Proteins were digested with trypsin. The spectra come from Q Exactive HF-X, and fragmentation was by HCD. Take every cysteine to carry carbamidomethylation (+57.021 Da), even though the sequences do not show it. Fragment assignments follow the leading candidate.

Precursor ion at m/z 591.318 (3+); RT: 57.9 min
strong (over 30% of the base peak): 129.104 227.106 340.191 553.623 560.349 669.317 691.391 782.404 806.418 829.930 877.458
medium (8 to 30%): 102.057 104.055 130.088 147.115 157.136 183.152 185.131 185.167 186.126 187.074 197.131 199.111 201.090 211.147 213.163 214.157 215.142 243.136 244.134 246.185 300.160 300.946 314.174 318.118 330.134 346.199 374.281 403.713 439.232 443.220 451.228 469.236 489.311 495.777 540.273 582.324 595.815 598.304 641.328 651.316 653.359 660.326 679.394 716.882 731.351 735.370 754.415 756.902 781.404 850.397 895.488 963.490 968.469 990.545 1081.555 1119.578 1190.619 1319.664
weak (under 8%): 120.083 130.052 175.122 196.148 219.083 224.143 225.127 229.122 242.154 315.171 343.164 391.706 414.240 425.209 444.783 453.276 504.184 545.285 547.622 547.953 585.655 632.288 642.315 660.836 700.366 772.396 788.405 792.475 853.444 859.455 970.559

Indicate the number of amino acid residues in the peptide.
It contains 16 residues.

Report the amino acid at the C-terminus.
Lysine, i.e. K.

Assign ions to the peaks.
- y1 +K, 147.115
- y2 +V, 246.185
- y3 +K, 374.281
- y4 +D, 489.311
- y5 +A, 560.349
- y6 +M, 691.391
- y6++, 346.199
- y7 +D, 806.418
- y7++, 403.713
- y8 +A, 877.458
- y8++, 439.232
- y9 +I, 990.545
- y9++, 495.777
- y10 +E, 1119.578
- y11 +A, 1190.619
- y11++, 595.815
- y12 +E, 1319.664
- y13++ +I, 716.882
- y14++ +E, 781.404
- y15++ +P, 829.930
- y15+++, 553.623
- b2 +IP, 211.147
- b3 +E, 340.191
- b4 +I, 453.276
- b5 +E, 582.324
- b6 +A, 653.359
- b7 +E, 782.404
- b8 +I, 895.488
- b10 +AD, 1081.555
- y1-H2O, 129.104
- y1-NH3, 130.088
- y7-H2O, 788.405
- y14-H2O++, 772.396
- a2, 183.152
- internal IA-CO, 157.136
- internal IA, 185.131
- internal AD, 187.074
- internal PE-CO, 199.111
- internal EA, 201.090
- internal EI-CO, 215.142
- internal EI-H2O, 225.127
- internal PE, 227.106
- internal EI, 243.136
- internal DK, 244.134
- internal IAD, 300.160
- internal IEA, 314.174
- internal ADK, 315.171
- internal ADM, 318.118
- internal EAE, 330.134
- internal ADKV, 414.240
- internal EIEA, 443.220
- internal PEIE, 469.236
- internal PEIEA, 540.273
- internal PEIEAE, 669.317
- E immonium, 102.057
- M immonium, 104.055

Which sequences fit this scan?
IPEIEAEIADMADKVK
Confidence: almost certain, 99%
Next best: none